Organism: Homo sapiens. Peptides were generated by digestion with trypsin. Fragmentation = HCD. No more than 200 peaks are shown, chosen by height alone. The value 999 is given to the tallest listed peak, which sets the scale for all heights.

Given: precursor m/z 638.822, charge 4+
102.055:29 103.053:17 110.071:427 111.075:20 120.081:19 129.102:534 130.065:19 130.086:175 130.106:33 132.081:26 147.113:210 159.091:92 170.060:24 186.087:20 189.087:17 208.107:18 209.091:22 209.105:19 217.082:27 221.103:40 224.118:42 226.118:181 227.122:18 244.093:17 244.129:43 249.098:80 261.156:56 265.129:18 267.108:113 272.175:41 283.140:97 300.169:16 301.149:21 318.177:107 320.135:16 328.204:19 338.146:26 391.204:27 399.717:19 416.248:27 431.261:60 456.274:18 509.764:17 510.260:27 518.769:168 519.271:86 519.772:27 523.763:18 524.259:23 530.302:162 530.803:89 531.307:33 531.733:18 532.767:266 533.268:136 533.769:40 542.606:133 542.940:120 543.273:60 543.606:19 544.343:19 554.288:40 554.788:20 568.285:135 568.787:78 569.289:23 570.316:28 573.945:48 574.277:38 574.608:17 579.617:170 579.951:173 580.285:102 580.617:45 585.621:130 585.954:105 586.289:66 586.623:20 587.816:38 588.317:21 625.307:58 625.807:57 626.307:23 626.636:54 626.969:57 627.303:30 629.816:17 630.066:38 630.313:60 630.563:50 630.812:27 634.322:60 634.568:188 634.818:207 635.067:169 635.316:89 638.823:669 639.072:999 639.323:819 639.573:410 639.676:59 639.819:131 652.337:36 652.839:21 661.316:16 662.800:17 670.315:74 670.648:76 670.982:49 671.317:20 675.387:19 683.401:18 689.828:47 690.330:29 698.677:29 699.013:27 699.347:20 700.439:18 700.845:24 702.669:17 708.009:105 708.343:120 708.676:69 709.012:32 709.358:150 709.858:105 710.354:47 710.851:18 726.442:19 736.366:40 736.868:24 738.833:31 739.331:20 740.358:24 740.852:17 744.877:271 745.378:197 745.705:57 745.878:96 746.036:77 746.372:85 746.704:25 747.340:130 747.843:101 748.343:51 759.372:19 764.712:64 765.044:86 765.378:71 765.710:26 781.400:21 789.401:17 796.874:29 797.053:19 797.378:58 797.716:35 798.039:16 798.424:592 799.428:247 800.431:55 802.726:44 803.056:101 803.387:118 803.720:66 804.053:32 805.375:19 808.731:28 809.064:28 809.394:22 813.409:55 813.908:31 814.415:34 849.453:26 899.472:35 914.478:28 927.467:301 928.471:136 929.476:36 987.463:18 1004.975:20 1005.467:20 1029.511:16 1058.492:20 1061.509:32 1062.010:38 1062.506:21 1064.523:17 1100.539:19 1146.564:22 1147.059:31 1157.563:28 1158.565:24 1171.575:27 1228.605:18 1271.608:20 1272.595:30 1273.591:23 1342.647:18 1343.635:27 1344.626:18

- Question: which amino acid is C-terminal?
  Lysine, written K.

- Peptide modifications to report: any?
  No, none to report.

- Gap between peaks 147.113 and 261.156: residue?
  A residue mass of 114.043, that of asparagine (N), matches the observed gap of 114.043.

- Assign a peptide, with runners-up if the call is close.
  WLRNIDEHANEDVERMLLGNK [very high]

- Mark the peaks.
  prec++++ iso1 639.072; prec++++ iso2 639.323; prec++++ 638.823; b6 798.424; y1-H2O 129.102; immonium H 110.071; prec++++ iso3 639.573; b7 927.467; y13++ 744.877; b8++ 532.767; b6 iso1 799.428; y1 147.113; prec-NH3++++ iso1 634.818; y13++ iso1 745.378; prec-NH3++++ 634.568; y1-NH3 130.086; prec-NH3++++ iso2 635.067; y9++ 530.302; y12++ 709.358; b8++ iso1 533.268; b7 iso1 928.471; b9++ 568.285; y14+++ 542.606; y15+++ 585.621; b12++ 747.340; y14+++ iso1 542.940; b17+++ iso1 708.343; b20+++ iso2 803.387; int(EH) 267.108; y3 318.177; b17+++ 708.009; y15+++ iso1 585.954; y12++ iso1 709.858; b20+++ iso1 803.056; b12++ iso1 747.843; y13++ iso2 745.878; immonium W 159.091; y9++ iso1 530.803; prec-NH3++++ iso3 635.316; b19+++ iso1 765.044; int(EH-H2O) 249.098; b9++ iso1 568.787; b16+++ iso1 670.648; b16+++ 670.315; b19+++ iso2 765.378; b17+++ iso2 708.676; b20+++ iso3 803.720; y15+++ iso2 586.289; b19+++ 764.712; y14+++ iso2 543.273; y4 431.261; prec-H2O++++ 634.322; b10++ 625.307; b15+++ iso1 626.969; b10++ iso1 625.807; y2 261.156; b6 iso2 800.431; y14++ 813.409; b15+++ 626.636; b12++ iso2 748.343; b16+++ iso2 670.982; y12++ iso2 710.354; b11++ 689.828; b20+++ 802.726; y2-NH3 244.129; a2 272.175; b8++ iso2 533.769; y13-NH3++ 736.366; b17++ iso1 1062.010; y10++ 587.816; y11++ 652.337; b7 iso2 929.476; a7 899.472; y14++ iso2 814.415; y9++ iso2 531.307; y1-H2O iso1 130.106; b17+++ iso3 709.012; b17++ 1061.509; y14++ iso1 813.908; b12-NH3++ 738.833; b19++ iso1 1147.059; b15+++ iso2 627.303; b11++ iso1 690.330; immonium E 102.055; b13++ 796.874; b4 570.316; b6-NH3++ 391.204; y7++ 416.248; b19+++ iso3 765.710; int(EHA) 338.146; y13-NH3++ iso1 736.868; y12-NH3++ 700.845; b10++ iso2 626.307; b8-NH3++ 524.259; b9++ iso2 569.289; b19++ 1146.564; b6-NH3 781.400; b17++ iso2 1062.506; y3-NH3 301.149; y10++ iso1 588.317; y11++ iso1 652.839; y15+++ iso3 586.623; b16+++ iso3 671.317; b16++ 1004.975; immonium H iso1 111.075; int(AN) 186.087; b12-NH3++ iso1 739.331; b16++ iso1 1005.467; y6 675.387; b6++ 399.717; y14+++ iso3 543.606; y5 544.343; int(HA) 209.105; y12++ iso3 710.851; b5 683.401; b8-H2O++ 523.763; b3 456.274; b8 1064.523; y20+++ 789.401; int(NE) 244.093; b2 300.169; int(EHA-H2O) 320.135

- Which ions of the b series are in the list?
  b2, b3, b4, b5, b6, b7, b8, b9, b10, b11, b12, b13, b15, b16, b17, b19 and b20.

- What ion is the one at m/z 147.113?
  The peak at m/z 147.113 is the ion y1, which here means the last residue (K), charge 1+.

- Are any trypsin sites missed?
  The enzyme failed to cut after R3 and R15, giving a count of 2.

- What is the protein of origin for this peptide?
  Ras-related protein Rab-10 (RAB10, P61026), residues 103 to 123.